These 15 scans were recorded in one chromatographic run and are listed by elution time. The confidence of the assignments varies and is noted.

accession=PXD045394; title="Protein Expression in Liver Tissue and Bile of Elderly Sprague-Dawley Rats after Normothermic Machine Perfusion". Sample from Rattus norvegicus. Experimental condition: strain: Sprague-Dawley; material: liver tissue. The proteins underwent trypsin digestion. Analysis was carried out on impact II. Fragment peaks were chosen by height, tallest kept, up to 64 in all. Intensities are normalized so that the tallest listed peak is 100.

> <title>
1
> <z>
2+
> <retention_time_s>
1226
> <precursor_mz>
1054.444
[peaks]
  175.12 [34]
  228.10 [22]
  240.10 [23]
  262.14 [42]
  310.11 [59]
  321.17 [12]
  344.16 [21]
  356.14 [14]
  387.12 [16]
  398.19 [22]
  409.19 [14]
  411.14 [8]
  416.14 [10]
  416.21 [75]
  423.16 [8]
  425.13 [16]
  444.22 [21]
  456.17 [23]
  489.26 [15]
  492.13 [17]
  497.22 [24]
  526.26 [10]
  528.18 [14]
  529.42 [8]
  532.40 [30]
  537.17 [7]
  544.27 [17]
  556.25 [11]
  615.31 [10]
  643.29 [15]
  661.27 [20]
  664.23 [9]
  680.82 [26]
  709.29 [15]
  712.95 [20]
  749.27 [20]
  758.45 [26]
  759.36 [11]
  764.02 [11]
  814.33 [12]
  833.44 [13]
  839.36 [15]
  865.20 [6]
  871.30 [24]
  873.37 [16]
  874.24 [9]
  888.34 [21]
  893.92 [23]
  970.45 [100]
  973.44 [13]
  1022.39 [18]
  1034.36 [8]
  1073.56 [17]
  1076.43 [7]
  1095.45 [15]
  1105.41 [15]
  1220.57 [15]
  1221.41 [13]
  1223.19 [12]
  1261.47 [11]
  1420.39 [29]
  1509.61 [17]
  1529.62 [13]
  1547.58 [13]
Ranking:
- QQSQEDGDYSPNGSAQPGDK [0.90]
Explained intensity: 32%
Order taken from the database: Q1-S3, Q4-D8, Y9-S10, P11-N12, G13-S14, P17-G18, D19-K20
Fragment assignments:
- b2-NH3, 240.10
- y2, 262.14
- b3, 344.16
- y4, 416.21
- y5-H2O, 526.26
- y5, 544.27
- y6, 615.31
- y8, 759.36
- b8-NH3, 871.30
- b8, 888.34
- y10, 970.45
- b9-NH3, 1034.36
- y12, 1220.57
- b15-NH3, 1547.58

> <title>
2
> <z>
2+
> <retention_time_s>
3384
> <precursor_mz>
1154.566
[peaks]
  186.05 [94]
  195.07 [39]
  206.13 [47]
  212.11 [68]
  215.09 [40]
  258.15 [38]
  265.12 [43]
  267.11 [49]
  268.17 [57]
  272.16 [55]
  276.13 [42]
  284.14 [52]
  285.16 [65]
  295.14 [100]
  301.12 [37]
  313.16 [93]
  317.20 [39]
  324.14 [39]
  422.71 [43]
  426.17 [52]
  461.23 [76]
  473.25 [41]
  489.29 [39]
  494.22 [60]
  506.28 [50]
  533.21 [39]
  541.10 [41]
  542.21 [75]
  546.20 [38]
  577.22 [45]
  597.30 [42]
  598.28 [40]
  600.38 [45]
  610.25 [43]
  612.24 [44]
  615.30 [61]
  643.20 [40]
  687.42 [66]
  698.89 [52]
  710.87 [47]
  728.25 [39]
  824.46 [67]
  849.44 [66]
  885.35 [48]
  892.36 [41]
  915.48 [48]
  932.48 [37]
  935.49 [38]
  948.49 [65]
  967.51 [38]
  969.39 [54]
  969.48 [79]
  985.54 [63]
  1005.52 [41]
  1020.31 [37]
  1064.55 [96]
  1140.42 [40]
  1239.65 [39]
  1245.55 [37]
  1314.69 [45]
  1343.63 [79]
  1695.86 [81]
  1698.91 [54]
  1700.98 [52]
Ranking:
- WNPGASPSDTGDVSIHSGIIAAR [0.90]
Explained intensity: 10%
Species: Rattus norvegicus
Order taken from the database: W1-S6, P7-D9, T10-I15, G18-I20, A21-R23
Fragment assignments:
- y3, 317.20
- y6, 600.38
- y7, 687.42
- y14^2+, 698.89
- y8, 824.46
- y17, 1695.86

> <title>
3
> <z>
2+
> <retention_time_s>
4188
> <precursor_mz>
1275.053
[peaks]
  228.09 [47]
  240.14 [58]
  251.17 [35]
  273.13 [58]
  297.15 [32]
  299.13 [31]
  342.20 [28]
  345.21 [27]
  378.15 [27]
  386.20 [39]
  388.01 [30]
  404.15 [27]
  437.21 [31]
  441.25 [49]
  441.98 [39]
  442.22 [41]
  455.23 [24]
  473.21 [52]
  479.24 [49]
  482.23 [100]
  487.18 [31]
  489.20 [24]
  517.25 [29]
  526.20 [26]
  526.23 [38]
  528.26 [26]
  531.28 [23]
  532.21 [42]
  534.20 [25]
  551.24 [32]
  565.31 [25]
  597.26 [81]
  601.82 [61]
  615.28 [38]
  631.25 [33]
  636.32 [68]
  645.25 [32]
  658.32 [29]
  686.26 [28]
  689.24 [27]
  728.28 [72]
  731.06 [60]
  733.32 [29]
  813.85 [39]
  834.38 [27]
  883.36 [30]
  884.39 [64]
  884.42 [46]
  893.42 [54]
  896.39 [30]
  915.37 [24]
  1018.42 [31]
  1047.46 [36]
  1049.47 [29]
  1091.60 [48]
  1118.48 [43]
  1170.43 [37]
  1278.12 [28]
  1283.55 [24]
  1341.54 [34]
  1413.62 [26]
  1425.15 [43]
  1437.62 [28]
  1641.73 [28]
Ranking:
- LSGQMFSTGSGNTYAYGVMDSGYR [0.90]
Explained intensity: 18%
Species: Rattus norvegicus
Order taken from the database: L1-Q4, F6-Y14, G17-M19, D20-R24
Fragment assignments:
- b3-H2O, 240.14
- b4, 386.20
- b5, 517.25
- y5, 597.26
- b7-H2O, 733.32
- b8-H2O, 834.38
- y8, 884.39
- y9, 1047.46
- y10, 1118.48
- b14-H2O, 1413.62

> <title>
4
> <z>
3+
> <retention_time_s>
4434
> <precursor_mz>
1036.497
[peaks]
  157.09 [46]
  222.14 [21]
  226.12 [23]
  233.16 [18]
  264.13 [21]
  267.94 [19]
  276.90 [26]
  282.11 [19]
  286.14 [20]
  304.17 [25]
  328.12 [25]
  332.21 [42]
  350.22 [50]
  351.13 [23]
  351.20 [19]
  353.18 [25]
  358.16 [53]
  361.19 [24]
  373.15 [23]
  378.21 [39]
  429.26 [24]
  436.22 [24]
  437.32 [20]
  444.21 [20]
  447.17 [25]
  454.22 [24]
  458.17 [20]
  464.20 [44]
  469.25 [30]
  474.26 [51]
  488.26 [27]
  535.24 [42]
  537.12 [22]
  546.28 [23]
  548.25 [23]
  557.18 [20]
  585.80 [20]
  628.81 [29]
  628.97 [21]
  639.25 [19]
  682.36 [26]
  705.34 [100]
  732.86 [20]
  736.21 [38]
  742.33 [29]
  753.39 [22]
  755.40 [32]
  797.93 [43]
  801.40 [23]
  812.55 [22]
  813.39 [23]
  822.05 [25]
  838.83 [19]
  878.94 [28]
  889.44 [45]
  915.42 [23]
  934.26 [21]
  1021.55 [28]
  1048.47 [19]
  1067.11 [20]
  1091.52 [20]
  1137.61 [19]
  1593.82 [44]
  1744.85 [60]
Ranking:
- VLHIPQEATFENTLYFNSNPSPGTSDTK [0.60]
Fragment assignments:
- b3-H2O, 332.21
- b3, 350.22
- y7^2+, 353.18
- y7, 705.34
- b15^2+, 878.94
- y9, 889.44
- b14, 1593.82

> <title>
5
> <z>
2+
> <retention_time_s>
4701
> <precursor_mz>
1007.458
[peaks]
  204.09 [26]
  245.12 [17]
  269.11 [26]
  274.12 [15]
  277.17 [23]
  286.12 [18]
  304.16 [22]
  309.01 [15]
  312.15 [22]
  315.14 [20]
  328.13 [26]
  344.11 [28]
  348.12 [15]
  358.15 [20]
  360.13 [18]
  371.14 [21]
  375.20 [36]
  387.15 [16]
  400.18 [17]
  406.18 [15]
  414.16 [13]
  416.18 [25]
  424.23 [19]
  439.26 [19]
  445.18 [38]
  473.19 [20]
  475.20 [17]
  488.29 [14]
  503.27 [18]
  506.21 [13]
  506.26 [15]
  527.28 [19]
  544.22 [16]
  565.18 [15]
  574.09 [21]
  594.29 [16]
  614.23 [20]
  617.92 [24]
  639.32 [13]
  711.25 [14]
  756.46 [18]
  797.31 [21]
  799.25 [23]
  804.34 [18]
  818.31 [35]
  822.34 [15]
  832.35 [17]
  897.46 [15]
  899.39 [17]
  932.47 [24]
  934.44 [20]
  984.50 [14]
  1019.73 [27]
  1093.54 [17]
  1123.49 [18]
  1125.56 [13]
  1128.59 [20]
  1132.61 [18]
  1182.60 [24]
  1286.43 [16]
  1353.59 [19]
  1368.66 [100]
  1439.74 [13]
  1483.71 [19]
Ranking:
- NSWGSNWGNNGYFLIER [0.90]
Explained intensity: 17%
Species: Rattus norvegicus
Order taken from the database: N1-G4, S5-N6, N10-I15, E16-R17
Fragment assignments:
- y2, 304.16
- b4, 445.18
- y8^2+, 506.26
- b7, 832.35
- y9, 1125.56
- y10, 1182.60
- y11, 1368.66

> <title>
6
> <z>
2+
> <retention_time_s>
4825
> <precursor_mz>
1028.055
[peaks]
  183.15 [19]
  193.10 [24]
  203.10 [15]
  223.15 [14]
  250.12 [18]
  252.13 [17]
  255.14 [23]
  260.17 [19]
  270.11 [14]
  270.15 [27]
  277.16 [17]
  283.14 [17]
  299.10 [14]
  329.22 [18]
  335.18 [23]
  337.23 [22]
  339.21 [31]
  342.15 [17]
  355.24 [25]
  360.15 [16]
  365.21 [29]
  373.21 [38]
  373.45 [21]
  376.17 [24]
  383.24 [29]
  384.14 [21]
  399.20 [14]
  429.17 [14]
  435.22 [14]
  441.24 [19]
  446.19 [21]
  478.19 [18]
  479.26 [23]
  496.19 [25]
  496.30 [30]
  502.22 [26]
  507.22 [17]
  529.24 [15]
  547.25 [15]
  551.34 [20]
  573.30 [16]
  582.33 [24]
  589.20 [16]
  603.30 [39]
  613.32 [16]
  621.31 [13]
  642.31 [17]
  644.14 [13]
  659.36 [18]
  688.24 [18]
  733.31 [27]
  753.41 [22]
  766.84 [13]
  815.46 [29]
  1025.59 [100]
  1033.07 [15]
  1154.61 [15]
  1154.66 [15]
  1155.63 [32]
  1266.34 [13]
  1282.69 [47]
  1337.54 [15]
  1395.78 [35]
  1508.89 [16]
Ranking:
- NYPATIIQEPLVLTEPTR [0.90]
Explained intensity: 27%
Species: Rattus norvegicus
Order taken from the database: N1-T5, P10-L11, V12-L13, T14-E15, P16-R18
Fragment assignments:
- a2, 250.12
- y3, 373.21
- b4-NH3, 429.17
- b5-H2O, 529.24
- b5, 547.25
- y5, 603.30
- b6-H2O, 642.31
- y7, 815.46
- y9, 1025.59
- y10, 1154.61
- y11, 1282.69
- y12, 1395.78

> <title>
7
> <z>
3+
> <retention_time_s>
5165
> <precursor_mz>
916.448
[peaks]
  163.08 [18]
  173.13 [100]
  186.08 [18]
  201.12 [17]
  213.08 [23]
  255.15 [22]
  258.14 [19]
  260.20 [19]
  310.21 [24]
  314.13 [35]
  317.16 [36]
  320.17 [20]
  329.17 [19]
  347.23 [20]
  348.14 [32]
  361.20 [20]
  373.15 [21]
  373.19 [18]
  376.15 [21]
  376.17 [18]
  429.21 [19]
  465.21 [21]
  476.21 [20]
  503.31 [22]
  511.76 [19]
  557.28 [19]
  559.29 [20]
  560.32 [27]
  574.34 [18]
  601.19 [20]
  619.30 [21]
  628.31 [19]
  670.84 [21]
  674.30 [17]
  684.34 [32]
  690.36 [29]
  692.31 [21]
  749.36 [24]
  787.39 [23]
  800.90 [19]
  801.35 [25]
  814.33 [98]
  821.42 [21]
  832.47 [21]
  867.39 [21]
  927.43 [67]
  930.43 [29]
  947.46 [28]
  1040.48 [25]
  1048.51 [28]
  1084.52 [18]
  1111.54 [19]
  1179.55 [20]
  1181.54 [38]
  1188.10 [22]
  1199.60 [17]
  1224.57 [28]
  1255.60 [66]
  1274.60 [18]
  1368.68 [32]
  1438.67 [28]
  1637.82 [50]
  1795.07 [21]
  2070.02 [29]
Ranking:
- SIPDTYAEHLIASGLMTQEEVSDIK [0.90]
Explained intensity: 16%
Species: Rattus norvegicus
Order taken from the database: S1-I2, P3-L15, Q18-E19, E20-D23, I24-K25
Fragment assignments:
- a2, 173.13
- b2, 201.12
- y2, 260.20
- y6, 690.36
- y8-NH3, 930.43
- y8, 947.46
- y9, 1048.51
- y10, 1179.55

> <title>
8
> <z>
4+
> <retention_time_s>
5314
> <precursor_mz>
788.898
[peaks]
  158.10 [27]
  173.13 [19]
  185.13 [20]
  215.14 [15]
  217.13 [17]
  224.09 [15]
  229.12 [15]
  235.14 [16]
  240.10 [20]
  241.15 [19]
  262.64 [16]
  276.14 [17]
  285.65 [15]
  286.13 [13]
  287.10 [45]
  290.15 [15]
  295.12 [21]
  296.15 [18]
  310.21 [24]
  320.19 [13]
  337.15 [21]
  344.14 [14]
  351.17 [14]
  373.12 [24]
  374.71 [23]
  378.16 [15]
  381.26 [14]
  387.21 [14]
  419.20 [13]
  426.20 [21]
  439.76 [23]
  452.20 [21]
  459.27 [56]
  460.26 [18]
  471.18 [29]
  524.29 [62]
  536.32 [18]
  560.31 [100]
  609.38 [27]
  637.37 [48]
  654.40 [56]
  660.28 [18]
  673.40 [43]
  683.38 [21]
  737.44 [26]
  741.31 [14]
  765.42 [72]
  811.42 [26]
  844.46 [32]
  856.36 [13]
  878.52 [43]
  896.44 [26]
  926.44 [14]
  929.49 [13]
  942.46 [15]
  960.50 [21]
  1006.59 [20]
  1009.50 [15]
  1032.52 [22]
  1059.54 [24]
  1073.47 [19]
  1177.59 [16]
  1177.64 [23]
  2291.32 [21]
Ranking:
- VGRPNLQLQMDIFHWQVMDGNLTGNIR [0.90]
Explained intensity: 37%
Species: Rattus norvegicus
Order taken from the database: V1-N5, M10-I12, F13-D19, G20-N21, G24-R27
Fragment assignments:
- b7-NH3^2+, 374.71
- b8^2+, 439.76
- HWQ internal, 452.20
- y4, 459.27
- b5, 524.29
- y5, 560.31
- b6, 637.37
- y6, 673.40
- b12^2+, 683.38
- b7, 765.42
- y8, 844.46
- b8, 878.52
- y9-NH3, 942.46
- b9, 1006.59

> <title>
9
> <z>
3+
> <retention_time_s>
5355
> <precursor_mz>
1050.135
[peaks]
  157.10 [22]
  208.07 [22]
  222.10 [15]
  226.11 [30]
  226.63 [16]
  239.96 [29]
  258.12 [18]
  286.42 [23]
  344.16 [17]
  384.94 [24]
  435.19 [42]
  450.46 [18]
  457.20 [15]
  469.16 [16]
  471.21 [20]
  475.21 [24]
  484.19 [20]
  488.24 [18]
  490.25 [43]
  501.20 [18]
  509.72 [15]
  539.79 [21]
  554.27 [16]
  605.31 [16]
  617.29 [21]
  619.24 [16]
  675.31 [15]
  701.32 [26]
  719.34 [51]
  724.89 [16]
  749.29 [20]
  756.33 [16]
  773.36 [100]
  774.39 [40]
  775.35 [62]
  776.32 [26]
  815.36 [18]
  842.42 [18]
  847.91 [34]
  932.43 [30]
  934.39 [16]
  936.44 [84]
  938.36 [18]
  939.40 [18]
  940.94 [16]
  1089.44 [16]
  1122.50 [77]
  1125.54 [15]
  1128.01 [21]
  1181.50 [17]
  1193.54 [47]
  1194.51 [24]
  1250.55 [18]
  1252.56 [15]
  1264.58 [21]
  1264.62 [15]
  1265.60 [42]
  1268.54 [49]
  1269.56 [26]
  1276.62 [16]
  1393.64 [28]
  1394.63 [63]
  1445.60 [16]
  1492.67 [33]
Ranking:
- KDVSGTMPDSYSPQYVEAAWYPWWER [0.90]
Explained intensity: 46%
Order taken from the database: K1-M7, P8-Y11, P13-V16, P22-W23, W24-R26
Fragment assignments:
- b2-H2O, 226.11
- AW internal, 258.12
- SYSP internal, 435.19
- y3, 490.25
- PQYVE internal, 617.29
- b7-H2O, 701.32
- b7, 719.34
- y5, 773.36
- y14-NH3^2+, 932.43
- b17-NH3^2+, 934.39
- y6, 936.44
- y14^2+, 940.94
- y7, 1122.50
- b11, 1181.50
- y8, 1193.54
- b12-H2O, 1250.55
- y9, 1264.58
- b12, 1268.54
- y10, 1393.64
- y23-H2O^2+, 1394.63

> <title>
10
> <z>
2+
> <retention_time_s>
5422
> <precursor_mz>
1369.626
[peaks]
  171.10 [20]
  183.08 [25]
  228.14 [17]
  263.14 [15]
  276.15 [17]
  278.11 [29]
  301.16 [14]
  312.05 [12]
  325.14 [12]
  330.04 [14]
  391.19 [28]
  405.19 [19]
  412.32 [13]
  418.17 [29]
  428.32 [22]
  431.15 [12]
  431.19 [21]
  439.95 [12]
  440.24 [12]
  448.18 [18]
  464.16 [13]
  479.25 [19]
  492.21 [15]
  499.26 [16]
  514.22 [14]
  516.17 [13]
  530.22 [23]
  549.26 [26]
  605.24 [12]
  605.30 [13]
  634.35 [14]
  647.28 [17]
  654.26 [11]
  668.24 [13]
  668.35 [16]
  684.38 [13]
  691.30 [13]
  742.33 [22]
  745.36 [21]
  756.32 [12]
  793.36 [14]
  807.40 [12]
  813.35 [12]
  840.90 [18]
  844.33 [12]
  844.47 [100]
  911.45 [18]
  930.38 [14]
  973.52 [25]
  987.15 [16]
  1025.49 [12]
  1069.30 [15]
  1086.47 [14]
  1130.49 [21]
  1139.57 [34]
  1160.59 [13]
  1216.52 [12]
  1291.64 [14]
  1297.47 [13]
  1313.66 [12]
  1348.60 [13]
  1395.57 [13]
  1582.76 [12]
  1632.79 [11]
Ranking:
- NYIVDSAYGSSYQMWEPLELTSGK [0.60]
Fragment assignments:
- b2, 278.11
- b3, 391.19
- y8, 844.47
- y9, 973.52

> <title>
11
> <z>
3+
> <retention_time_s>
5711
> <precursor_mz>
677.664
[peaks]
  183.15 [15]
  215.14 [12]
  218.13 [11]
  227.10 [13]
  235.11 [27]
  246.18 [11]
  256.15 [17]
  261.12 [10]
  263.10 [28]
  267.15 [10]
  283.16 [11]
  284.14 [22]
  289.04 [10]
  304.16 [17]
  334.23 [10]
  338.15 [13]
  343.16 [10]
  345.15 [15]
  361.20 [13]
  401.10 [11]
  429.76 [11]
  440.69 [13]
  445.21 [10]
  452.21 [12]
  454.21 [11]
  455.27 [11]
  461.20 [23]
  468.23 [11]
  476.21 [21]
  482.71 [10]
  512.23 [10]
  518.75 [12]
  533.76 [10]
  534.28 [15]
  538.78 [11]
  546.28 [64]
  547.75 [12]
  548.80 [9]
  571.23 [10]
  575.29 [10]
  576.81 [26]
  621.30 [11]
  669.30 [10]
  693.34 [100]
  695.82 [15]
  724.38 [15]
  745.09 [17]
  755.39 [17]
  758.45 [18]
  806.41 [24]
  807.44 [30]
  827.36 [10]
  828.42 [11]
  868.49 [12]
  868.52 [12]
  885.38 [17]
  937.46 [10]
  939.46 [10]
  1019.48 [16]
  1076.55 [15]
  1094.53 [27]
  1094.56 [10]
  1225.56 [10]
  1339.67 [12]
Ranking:
- DFNQEHLPLMIFANWR [0.90]
Explained intensity: 31%
Order taken from the database: D1-F2, N3-L9, A13-N14, W15-R16
Fragment assignments:
- a2, 235.11
- b2, 263.10
- y2, 361.20
- LPLM internal, 455.27
- b8-NH3^2+, 482.71
- y4, 546.28
- y5, 693.34
- y12-NH3^2+, 755.39
- y7, 937.46
- b9, 1094.53
- b10, 1225.56

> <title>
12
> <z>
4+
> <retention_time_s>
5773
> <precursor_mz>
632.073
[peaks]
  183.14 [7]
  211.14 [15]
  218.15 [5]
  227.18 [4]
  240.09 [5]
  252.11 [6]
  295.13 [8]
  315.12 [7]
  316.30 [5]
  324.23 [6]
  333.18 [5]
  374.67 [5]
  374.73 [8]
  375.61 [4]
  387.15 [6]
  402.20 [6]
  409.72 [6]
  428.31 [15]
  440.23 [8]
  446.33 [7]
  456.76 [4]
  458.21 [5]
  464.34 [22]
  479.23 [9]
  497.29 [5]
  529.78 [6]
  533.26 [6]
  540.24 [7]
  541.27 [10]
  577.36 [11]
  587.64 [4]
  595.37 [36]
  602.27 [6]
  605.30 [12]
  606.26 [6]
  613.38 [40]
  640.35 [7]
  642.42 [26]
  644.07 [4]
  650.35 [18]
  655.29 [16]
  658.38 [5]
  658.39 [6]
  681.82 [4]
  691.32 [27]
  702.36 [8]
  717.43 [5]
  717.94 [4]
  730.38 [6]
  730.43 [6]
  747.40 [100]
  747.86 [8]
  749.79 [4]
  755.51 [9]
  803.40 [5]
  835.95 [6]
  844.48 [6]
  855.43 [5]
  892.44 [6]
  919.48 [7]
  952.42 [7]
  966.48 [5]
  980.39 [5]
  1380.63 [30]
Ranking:
- GDLSGHFEHVMVALITAPAVFDAK [0.90]
Explained intensity: 31%
Species: Rattus norvegicus
Order taken from the database: G1-V10, A19-F21, A23-K24
Fragment assignments:
- y2, 218.15
- y3, 333.18
- y8^2+, 409.72
- b10^2+, 540.24
- y6, 650.35
- b12^2+, 655.29
- y13^2+, 658.39
- b13-H2O^2+, 681.82
- y7-NH3, 730.38
- y7, 747.40
- y9, 919.48
- b13, 1380.63

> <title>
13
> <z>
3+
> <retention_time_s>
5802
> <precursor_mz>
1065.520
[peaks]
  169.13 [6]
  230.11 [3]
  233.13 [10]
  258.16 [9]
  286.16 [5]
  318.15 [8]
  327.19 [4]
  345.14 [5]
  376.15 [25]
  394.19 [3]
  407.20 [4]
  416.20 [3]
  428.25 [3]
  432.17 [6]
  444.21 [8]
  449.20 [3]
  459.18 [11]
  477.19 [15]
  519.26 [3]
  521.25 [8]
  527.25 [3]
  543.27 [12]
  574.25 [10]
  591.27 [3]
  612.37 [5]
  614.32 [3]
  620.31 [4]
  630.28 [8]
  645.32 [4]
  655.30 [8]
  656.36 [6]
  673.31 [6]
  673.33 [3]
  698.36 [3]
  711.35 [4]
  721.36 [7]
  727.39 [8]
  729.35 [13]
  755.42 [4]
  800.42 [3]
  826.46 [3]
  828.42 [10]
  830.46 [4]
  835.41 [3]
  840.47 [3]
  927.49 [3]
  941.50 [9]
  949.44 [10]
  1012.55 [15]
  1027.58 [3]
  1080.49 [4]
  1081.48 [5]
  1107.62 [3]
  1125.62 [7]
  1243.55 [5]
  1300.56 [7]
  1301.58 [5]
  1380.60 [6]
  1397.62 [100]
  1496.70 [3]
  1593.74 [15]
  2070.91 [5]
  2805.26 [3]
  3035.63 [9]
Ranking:
- WVDTQVVLALPYDTPVPGYMNNTVNTMR [0.99]
Explained intensity: 68%
Species: Rattus norvegicus
Order taken from the database: W1-V2, D3-Q5, P11-T14, T26-R28
Fragment assignments:
- TQ internal, 230.11
- a2, 258.16
- b2, 286.16
- DTQ internal, 345.14
- PYD internal, 376.15
- y3, 407.20
- TQVV internal, 428.25
- VDTQ internal, 444.21
- PYDT internal, 477.19
- y4, 521.25
- PYDTP internal, 574.25
- y5, 620.31
- b5, 630.28
- PYDTPV internal, 673.31
- b6-H2O, 711.35
- y6, 721.36
- b6, 729.35
- a7, 800.42
- b7, 828.42
- y7, 835.41
- b8, 941.50
- y8, 949.44
- b9, 1012.55
- y9, 1080.49
- y9 iso1, 1081.48
- b10-H2O, 1107.62
- b10, 1125.62
- y10, 1243.55
- y11, 1300.56
- y12-NH3, 1380.60
- y12, 1397.62
- y13, 1496.70
- y14, 1593.74

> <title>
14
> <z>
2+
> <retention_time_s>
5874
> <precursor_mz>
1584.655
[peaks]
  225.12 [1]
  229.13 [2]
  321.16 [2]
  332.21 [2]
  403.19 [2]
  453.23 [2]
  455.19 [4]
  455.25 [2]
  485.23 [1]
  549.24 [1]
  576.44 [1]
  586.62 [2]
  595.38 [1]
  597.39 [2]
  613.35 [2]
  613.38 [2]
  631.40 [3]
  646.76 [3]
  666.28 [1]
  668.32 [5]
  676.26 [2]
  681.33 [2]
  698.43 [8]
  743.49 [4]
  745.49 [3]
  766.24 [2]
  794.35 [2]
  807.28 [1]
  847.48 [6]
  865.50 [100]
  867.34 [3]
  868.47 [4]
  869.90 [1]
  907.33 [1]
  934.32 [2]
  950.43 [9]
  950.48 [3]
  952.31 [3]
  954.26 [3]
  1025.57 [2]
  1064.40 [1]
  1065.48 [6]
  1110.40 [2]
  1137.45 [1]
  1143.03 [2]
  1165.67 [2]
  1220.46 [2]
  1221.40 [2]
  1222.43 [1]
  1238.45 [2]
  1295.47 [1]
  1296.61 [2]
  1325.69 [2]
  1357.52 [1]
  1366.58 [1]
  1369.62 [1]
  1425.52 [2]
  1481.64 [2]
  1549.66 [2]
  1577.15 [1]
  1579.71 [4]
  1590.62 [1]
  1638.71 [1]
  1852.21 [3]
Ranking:
- GEDDSWDFGTGAGFFVNATEDPWNTNYR [0.90]
Explained intensity: 14%
Species: Rattus norvegicus
Order taken from the database: G1-F8, G9-T10, G11-A12, V16-N17, A18-E20, P22-R28
Fragment assignments:
- y2-NH3, 321.16
- b8-H2O, 934.32
- y7, 950.43
- b8, 952.31
- y8, 1065.48
- b10, 1110.40
- b12-H2O, 1220.46
- b12, 1238.45
- b13, 1295.47
- y11, 1366.58
- y13, 1579.71

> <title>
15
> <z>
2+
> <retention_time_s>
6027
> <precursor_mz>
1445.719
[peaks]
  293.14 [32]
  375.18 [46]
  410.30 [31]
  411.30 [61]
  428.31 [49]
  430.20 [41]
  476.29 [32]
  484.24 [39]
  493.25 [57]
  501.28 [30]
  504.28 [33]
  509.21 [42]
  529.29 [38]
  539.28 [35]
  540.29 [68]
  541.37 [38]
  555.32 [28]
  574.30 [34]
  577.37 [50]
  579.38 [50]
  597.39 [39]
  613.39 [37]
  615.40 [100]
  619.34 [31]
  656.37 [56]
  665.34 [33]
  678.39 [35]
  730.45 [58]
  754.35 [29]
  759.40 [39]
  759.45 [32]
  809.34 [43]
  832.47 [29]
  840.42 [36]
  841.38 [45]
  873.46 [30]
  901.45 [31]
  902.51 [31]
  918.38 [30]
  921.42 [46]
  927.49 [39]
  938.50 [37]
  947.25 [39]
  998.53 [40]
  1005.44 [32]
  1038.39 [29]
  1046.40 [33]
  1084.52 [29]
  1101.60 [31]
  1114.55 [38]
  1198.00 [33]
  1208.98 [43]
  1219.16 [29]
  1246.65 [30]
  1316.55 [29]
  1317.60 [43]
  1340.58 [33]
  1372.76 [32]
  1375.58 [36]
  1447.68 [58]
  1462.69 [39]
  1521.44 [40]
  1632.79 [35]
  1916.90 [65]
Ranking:
- LVQYLLMNPTNDGGQWDMLVNIVEK [0.60]
- MNPIAM[Oxidation]ARSRGPIQSSGPTIQDYLNR isolated at M+1 [0.10]
Fragment assignments, taking the likeliest candidate:
- a4, 476.29
- b4, 504.28
- b6, 730.45
- y10, 1246.65